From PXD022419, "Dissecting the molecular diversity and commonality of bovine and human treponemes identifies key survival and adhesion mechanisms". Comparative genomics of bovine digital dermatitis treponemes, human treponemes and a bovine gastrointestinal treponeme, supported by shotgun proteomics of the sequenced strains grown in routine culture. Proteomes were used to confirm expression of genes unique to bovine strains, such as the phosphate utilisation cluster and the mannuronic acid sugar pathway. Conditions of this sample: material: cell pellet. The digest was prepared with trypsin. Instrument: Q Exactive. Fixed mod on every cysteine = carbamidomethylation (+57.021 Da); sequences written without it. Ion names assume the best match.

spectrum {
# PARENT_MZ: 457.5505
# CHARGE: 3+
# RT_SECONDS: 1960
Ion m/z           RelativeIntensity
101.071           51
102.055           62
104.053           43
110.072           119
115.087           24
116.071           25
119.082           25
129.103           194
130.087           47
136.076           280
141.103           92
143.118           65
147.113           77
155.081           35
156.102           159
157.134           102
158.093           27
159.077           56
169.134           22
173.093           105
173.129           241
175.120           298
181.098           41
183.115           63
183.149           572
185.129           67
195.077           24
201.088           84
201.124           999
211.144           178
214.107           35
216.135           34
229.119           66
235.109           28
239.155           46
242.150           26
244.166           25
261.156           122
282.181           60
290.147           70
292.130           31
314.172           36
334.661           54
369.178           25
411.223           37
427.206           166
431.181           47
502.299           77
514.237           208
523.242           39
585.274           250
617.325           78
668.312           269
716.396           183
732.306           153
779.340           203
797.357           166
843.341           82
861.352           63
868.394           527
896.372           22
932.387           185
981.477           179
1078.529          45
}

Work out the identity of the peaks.
a2+ = 201.124, y8-CH4SO+ = 868.394, y1+ = 175.120, y6-CH4SO+ = 668.312, y5+ = 585.274, y4+ = 514.237, y8+ = 932.387, y9-CH4SO+ = 981.477, y7-CH4SO+ = 797.357, y3+ = 427.206, y6+ = 732.306, immonium H = 110.072, y7-H2O+ = 843.341, y2+ = 290.147, b2+ = 229.119, y7+ = 861.352, immonium E = 102.055, int. PLA = 282.181, y7++ = 431.181, y10-CH4SO+ = 1078.529, immonium M = 104.053, y9++ = 523.242, int. PLAE = 411.223, int. LAE = 314.172, y3++ = 214.107, y1-NH3+ = 158.093

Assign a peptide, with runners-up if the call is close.
DIPLAEM[+15.9949]ASHDR
Assignment confidence: 99%